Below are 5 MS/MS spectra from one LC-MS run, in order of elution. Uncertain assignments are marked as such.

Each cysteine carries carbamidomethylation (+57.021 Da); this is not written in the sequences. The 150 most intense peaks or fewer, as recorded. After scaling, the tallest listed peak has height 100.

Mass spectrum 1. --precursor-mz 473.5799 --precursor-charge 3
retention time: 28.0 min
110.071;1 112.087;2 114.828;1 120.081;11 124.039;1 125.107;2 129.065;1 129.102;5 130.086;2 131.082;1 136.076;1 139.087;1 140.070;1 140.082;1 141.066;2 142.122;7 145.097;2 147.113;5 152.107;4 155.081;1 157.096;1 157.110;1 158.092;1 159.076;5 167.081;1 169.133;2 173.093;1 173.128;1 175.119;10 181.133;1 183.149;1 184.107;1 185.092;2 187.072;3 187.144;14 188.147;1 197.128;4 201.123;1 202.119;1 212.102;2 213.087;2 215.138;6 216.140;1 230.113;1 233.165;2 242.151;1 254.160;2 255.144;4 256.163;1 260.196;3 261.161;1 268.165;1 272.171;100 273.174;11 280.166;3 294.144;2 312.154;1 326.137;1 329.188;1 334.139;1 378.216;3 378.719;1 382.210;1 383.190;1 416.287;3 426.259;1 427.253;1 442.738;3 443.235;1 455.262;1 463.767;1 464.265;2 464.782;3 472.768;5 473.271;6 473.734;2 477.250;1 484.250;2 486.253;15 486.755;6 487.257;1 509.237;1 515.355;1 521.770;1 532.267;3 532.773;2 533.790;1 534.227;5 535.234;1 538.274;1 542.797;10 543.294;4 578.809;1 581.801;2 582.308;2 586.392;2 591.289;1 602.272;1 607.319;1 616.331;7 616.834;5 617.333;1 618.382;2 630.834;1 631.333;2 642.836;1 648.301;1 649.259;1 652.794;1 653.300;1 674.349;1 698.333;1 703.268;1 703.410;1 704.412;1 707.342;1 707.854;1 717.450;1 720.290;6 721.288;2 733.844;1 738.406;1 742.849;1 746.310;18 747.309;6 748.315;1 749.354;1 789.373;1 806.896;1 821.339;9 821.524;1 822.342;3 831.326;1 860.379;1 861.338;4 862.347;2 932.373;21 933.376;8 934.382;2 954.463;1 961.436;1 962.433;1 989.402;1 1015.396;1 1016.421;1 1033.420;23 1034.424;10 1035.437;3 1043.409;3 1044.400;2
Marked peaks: {"112.087": "imm. R-NH3", "120.081": "imm. F", "129.102": "internal GV-CO", "155.081": "internal GP", "157.096": "internal GV", "157.110": "y1-H2O", "158.092": "y1-NH3", "159.076": "a2", "173.128": "internal LS-CO", "175.119": "y1", "187.072": "b2", "201.123": "internal LS", "233.165": "internal FL-CO", "254.160": "y2-H2O", "255.144": "y2-NH3", "261.161": "internal FL", "272.171": "y2", "273.174": "y2 isotope", "334.139": "b3", "378.216": "y8²⁺", "378.719": "y8²⁺ isotope", "442.738": "y9²⁺", "477.250": "y10-H2O²⁺", "486.253": "y10²⁺", "486.755": "y10²⁺ isotope", "487.257": "y10²⁺ 2nd isotope", "533.790": "y11-H2O²⁺", "542.797": "y11²⁺", "543.294": "y11²⁺ isotope", "607.319": "y12-H2O²⁺", "616.331": "y12²⁺", "616.834": "y12²⁺ isotope", "617.333": "y12²⁺ 2nd isotope", "738.406": "y8-NH3"}
Candidate: GEFLSEGGGVRGPR isolated at M+1 (99%)
Elemental formula: C60H96N20O20; Explained intensity: 43%; Taxon: Mus musculus

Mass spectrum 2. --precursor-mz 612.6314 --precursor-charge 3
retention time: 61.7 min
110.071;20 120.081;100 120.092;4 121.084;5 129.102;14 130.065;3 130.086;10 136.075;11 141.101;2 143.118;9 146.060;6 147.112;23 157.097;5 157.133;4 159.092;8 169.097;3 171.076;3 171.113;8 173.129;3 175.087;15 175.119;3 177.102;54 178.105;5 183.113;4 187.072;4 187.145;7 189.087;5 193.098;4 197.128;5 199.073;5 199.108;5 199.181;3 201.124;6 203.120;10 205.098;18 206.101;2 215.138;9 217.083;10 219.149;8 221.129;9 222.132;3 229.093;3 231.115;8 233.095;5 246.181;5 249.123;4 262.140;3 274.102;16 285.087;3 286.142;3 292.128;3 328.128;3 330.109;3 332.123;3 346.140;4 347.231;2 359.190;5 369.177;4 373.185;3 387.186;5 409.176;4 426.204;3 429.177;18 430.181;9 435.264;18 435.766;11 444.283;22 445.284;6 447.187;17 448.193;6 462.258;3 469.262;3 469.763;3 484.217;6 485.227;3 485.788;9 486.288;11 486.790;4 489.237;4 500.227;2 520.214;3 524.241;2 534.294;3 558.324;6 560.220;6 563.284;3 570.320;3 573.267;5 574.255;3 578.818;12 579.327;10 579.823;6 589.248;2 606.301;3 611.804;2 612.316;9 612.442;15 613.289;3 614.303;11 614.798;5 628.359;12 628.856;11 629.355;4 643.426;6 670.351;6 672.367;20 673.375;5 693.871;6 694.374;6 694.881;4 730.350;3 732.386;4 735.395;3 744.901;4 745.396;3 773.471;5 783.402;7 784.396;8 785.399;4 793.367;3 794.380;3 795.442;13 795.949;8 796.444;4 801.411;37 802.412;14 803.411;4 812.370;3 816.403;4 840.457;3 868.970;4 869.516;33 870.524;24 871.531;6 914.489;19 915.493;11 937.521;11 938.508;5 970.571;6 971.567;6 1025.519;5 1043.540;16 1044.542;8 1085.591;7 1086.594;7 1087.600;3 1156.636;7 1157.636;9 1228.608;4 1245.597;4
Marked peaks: {"120.081": "imm. F", "121.084": "imm. F isotope", "129.102": "y1-H2O", "130.086": "y1-NH3", "143.118": "internal GL-CO", "147.112": "y1", "159.092": "imm. W", "171.113": "internal GL", "173.129": "internal TV-CO", "177.102": "a2", "178.105": "a2 isotope", "183.113": "internal TV-H2O", "187.072": "internal EG", "189.087": "internal SE-CO", "199.073": "internal SE-H2O", "199.108": "internal PT", "201.124": "internal TV", "205.098": "b2", "206.101": "b2 isotope", "217.083": "internal SE", "229.093": "internal NN", "246.181": "y2", "274.102": "internal SEG", "292.128": "b3", "332.123": "internal W[Oxidation]E", "347.231": "y3", "373.185": "internal GLW[Oxidation]", "387.186": "internal SEGL", "444.283": "y4", "445.284": "y4 isotope", "558.324": "y5", "573.267": "b6-H2O", "574.255": "internal W[Oxidation]EIE", "614.303": "y10-H2O²⁺", "672.367": "y6", "673.375": "y6 isotope", "783.402": "y7-H2O", "784.396": "y7-NH3", "785.399": "y7-NH3 isotope", "793.367": "b7", "801.411": "y7", "802.412": "y7 isotope", "803.411": "y7 2nd isotope", "816.403": "y14²⁺", "914.489": "y8", "915.493": "y8 isotope", "1025.519": "y9-H2O", "1043.540": "y9", "1044.542": "y9 isotope", "1245.597": "y10"}
Candidate: GFSEGLW[Oxidation]EIENNPTVK (90%)
Elemental formula: C82H122N20O28; Explained intensity: 46%

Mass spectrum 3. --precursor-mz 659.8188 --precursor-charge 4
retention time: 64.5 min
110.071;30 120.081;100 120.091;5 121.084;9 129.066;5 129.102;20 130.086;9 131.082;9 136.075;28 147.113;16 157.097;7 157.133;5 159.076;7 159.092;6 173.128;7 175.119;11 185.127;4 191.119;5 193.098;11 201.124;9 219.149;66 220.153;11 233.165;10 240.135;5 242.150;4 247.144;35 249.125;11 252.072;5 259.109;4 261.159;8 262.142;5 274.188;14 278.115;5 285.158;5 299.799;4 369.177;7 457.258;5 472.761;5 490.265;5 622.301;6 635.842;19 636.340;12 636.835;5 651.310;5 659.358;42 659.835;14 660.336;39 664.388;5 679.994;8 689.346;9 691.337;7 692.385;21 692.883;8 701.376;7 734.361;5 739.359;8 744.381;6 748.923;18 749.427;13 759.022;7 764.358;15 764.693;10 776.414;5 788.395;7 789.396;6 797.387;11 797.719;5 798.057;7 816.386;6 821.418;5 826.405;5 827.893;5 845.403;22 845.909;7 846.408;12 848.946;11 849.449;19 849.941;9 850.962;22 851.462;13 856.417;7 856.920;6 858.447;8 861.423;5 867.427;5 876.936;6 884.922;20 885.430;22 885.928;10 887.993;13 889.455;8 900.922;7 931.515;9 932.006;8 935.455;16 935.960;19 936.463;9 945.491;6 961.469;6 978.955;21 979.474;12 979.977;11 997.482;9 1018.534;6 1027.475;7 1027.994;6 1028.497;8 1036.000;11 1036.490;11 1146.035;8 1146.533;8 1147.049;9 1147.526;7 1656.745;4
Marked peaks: {"110.071": "imm. H", "120.081": "imm. F", "121.084": "imm. F isotope", "129.066": "internal GA", "129.102": "internal VG-CO", "131.082": "internal TG-CO", "136.075": "imm. Y", "157.097": "internal VG", "157.133": "internal LA-CO", "159.076": "internal TG", "159.092": "imm. W", "175.119": "y1", "185.127": "internal LA", "219.149": "a2", "220.153": "a2 isotope", "247.144": "b2", "278.115": "internal YN", "457.258": "y4", "689.346": "b13-NH3²⁺", "691.337": "y11-NH3²⁺", "701.376": "y6", "764.358": "y20³⁺", "764.693": "y20³⁺ isotope", "797.387": "y21³⁺", "797.719": "y21³⁺ isotope", "798.057": "y21³⁺ 2nd isotope", "856.417": "y14²⁺", "856.920": "y14²⁺ isotope", "867.427": "b15²⁺", "884.922": "y15²⁺", "885.430": "y15²⁺ isotope", "885.928": "y15²⁺ 2nd isotope", "935.455": "y16²⁺", "935.960": "y16²⁺ isotope", "936.463": "y16²⁺ 2nd isotope", "978.955": "y17²⁺", "1027.475": "y18-NH3²⁺", "1036.000": "y18²⁺", "1146.035": "y20²⁺", "1146.533": "y20²⁺ isotope"}
Candidate: VFVGYNSTGAELRHW[Oxidation]SDMLANPR (50%) / VFVGYNSTGAELRH[Oxidation]WSDMLANPR (15%)

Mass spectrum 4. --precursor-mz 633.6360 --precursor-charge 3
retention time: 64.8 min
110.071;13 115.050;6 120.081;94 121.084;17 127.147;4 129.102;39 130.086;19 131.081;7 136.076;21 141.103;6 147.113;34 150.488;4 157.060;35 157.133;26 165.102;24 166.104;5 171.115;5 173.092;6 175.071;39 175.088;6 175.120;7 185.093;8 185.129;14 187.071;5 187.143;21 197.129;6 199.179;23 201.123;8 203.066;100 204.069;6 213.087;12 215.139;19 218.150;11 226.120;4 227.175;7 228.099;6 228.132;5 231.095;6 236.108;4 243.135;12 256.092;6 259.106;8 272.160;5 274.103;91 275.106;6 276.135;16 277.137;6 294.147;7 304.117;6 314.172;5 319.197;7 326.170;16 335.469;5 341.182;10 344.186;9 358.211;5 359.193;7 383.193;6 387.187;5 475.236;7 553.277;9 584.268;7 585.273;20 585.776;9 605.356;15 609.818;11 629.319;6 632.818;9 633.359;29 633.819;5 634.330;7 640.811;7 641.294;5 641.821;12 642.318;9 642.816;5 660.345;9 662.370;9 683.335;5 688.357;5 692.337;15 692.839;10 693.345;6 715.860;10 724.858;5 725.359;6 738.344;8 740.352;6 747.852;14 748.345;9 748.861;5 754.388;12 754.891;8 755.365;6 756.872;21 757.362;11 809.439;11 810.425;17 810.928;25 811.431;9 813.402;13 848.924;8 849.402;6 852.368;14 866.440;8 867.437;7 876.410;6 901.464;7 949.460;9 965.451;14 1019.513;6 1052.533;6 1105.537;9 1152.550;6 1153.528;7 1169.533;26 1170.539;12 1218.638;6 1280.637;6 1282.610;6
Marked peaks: {"110.071": "imm. H", "120.081": "imm. F", "121.084": "imm. F isotope", "129.102": "y1-H2O", "130.086": "y1-NH3", "136.076": "imm. Y", "147.113": "y1", "157.133": "internal AL-CO", "175.071": "a2", "185.129": "internal AL", "187.071": "internal DA", "187.143": "internal TL-CO", "197.129": "internal TL-H2O", "203.066": "b2", "204.069": "b2 isotope", "213.087": "internal ET-H2O", "215.139": "internal TL", "228.132": "internal LN", "231.095": "internal ET", "243.135": "internal LE", "256.092": "b3-H2O", "272.160": "internal TLG", "274.103": "b3", "275.106": "b3 isotope", "276.135": "y2-H2O", "277.137": "y2-H2O isotope", "294.147": "y2", "314.172": "internal ALE", "358.211": "y3-CH4SO", "359.193": "a4", "387.187": "b4", "585.273": "y4", "609.818": "y10-CH4SO²⁺", "641.821": "y10²⁺", "642.318": "y10²⁺ isotope", "642.816": "y10²⁺ 2nd isotope", "660.345": "y11-CH4SO²⁺", "683.335": "y11-H2O²⁺", "692.337": "y11²⁺", "692.839": "y11²⁺ isotope", "693.345": "y11²⁺ 2nd isotope", "724.858": "y12-CH4SO²⁺", "725.359": "y12-CH4SO²⁺ isotope", "747.852": "y12-H2O²⁺", "756.872": "y12²⁺", "813.402": "y13²⁺", "848.924": "y14²⁺", "852.368": "y6", "965.451": "y7", "1105.537": "y9-CH4SO", "1169.533": "y9", "1170.539": "y9 isotope", "1282.610": "y10"}
Candidate: SDALETLGFLNH[Oxidation]YQM[Oxidation]K (70%)

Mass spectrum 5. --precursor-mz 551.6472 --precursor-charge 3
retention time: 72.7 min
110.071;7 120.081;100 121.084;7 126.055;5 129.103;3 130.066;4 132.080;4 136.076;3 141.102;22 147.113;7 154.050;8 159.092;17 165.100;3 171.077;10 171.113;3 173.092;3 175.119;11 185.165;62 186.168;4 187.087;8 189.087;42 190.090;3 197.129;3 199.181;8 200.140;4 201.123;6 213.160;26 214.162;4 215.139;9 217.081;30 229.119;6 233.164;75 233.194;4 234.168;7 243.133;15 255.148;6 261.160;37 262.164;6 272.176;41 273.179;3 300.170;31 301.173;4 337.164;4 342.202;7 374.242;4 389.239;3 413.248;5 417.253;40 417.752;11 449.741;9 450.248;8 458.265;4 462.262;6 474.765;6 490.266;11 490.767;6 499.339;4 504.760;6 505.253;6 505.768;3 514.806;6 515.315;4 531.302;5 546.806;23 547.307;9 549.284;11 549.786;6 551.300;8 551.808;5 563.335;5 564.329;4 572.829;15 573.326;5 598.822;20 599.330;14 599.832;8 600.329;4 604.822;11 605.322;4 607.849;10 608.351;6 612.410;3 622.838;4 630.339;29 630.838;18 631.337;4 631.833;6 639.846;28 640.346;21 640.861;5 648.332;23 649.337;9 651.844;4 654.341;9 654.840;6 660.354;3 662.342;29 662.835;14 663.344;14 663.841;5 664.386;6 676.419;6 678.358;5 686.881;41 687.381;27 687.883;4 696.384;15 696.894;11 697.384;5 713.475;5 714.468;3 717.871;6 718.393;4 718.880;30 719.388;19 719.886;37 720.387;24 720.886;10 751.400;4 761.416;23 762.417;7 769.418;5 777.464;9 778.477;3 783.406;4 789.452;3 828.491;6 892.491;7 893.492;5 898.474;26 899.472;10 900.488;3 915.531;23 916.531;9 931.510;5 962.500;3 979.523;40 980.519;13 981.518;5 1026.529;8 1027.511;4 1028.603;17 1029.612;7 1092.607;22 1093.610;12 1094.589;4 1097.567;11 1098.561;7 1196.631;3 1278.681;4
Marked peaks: {"120.081": "imm. F", "121.084": "imm. F isotope", "129.103": "y1-H2O", "147.113": "y1", "159.092": "imm. W", "233.164": "a2", "234.168": "a2 isotope", "261.160": "b2", "262.164": "b2 isotope", "374.242": "b3", "389.239": "y6²⁺", "458.265": "y8-CH4SO²⁺", "490.266": "y8²⁺", "490.767": "y8²⁺ isotope", "514.806": "y9-CH4SO²⁺", "546.806": "y9²⁺", "547.307": "y9²⁺ isotope", "563.335": "y4", "607.849": "y10-CH4SO²⁺", "608.351": "y10-CH4SO²⁺ isotope", "639.846": "y10²⁺", "640.346": "y10²⁺ isotope", "664.386": "y11-CH4SO²⁺", "676.419": "y5", "696.384": "y11²⁺", "777.464": "y6", "828.491": "y7-CH4SO", "892.491": "y7", "893.492": "y7 isotope", "962.500": "y8-NH3", "979.523": "y8", "980.519": "y8 isotope", "981.518": "y8 2nd isotope", "1028.603": "y9-CH4SO", "1029.612": "y9-CH4SO isotope", "1092.607": "y9", "1093.610": "y9 isotope", "1278.681": "y10"}
Candidate: FLIWLSDTLLM[Oxidation]RK isolated at M+1 (99%)
Elemental formula: C78H126N18O19S; Explained intensity: 32%; Taxon: Mus musculus

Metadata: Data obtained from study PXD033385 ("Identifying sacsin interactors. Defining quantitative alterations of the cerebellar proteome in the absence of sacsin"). The study's record names Homo sapiens and Mus musculus. The digest was prepared with trypsin. Peptide fragmentation: HCD.